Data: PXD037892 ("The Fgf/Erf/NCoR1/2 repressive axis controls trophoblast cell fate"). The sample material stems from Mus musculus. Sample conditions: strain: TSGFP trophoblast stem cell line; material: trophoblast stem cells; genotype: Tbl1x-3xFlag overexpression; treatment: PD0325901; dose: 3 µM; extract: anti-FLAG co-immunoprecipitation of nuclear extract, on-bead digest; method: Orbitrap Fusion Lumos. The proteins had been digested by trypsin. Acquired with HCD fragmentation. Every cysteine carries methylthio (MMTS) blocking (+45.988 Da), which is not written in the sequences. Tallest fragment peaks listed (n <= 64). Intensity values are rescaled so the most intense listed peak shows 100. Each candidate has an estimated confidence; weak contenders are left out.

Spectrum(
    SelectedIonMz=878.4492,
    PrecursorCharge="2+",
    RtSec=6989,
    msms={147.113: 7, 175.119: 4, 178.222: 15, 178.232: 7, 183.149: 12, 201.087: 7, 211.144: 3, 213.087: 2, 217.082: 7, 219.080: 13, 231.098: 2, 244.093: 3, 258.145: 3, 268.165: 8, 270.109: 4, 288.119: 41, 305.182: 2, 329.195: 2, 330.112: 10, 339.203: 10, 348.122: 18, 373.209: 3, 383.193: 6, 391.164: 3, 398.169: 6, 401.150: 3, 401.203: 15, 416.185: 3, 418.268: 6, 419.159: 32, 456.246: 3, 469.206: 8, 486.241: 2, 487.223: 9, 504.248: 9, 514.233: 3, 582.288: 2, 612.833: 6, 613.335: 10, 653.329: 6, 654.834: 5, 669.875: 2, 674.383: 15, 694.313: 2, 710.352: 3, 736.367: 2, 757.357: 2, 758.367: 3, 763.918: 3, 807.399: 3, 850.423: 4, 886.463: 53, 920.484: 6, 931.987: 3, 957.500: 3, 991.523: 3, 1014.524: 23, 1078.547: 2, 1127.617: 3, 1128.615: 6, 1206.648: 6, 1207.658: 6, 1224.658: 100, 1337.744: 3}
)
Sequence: MSEALPLGAPDGGAALASK, probability 99%
Modified residues: none
Molecular formula: C75H126N20O26S
Calculated mass: 1754.8873 Da
Precursor error: -2.0 ppm
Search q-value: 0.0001
Protein match: Runt-related transcription factor (Runx1, Q3UM65)
Residues: 39-57
Protein's organism: Mus musculus
Fragment assignments: {"y(1)": 147.113, "internal LP-CO": 183.149, "internal EA": 201.087, "internal LP": 211.144, "internal PD": 213.087, "internal SE": 217.082, "b(2)": 219.080, "internal PLG": 268.165, "internal PDG": 270.109, "internal SEA": 288.119, "y(3)": 305.182, "b(3)-H2O": 330.112, "internal PLGA": 339.203, "b(3)": 348.122, "a(4)": 391.164, "internal PDGGA": 398.169, "b(4)-H2O": 401.150, "internal SEAL": 401.203, "y(4)": 418.268, "b(4)": 419.159, "internal PDGGAA": 469.206, "b(5)-H2O": 514.233, "y(14)^2+": 612.833, "y(14)^2+ isotope": 613.335, "y(8)": 674.383, "y(10)": 886.463, "y(11)": 957.500, "y(12)": 1014.524, "y(14)-H2O": 1206.648, "y(14)-H2O isotope": 1207.658, "y(14)": 1224.658, "y(15)": 1337.744}